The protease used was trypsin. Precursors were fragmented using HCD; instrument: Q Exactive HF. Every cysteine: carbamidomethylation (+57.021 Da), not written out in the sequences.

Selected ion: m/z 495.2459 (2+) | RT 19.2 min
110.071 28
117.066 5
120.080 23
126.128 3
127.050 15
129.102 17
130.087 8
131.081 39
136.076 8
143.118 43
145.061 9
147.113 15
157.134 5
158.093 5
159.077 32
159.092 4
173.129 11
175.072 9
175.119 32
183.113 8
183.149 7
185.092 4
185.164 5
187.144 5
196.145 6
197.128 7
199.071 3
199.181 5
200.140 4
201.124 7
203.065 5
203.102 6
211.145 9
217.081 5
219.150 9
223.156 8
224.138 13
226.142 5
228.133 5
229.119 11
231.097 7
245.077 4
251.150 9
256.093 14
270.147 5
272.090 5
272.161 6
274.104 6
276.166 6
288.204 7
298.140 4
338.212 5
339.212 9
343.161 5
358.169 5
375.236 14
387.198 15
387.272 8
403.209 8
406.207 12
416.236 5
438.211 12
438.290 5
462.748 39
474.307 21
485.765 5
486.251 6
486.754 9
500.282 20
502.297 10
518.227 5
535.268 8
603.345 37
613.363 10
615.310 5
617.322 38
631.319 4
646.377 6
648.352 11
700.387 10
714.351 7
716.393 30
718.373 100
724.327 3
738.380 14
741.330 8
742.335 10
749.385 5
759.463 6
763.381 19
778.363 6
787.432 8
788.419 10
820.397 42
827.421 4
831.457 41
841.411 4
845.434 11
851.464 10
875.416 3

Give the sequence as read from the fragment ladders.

Precursor record: m/z 495.2459 | charge 2+ | neutral mass 988.477 Da.

y ions in order from the C-terminus, measured from water plus a proton (19.018):
y1 175.119: +156.101 = R
y2 288.204: +113.085 = L/I
y3 387.272: +99.068 = V
y4 502.297: +115.025 = D
y5 617.322: +115.025 = D
y6 716.393: +99.071 = V
y7 845.434: +129.041 = E
Last y -> MH+ (whole peptide): 144.05 = a gap that could be G + S

From the N-terminus, the b series, with one proton (1.007) as its origin:
b2 145.061: +144.054 = a gap that could be G + S
b3 274.104: +129.043 = E

That gives (144.054 Da)EVDDVLR; these steps do not settle the rest. L is written for L/I.

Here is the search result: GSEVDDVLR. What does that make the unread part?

The gap of 144.054 is GS, calculated 144.053.
Peptide mass: 988.483 Da (calculated).

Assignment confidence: probable, 90%
Peak identities:
175.119 y1
288.204 y2
387.272 y3
502.297 y4
617.322 y5
716.393 y6
845.434 y7
145.061 b2
274.104 b3
158.093 y1-NH3
827.421 y7-H2O
127.050 b2-H2O
256.093 b3-H2O
117.066 a2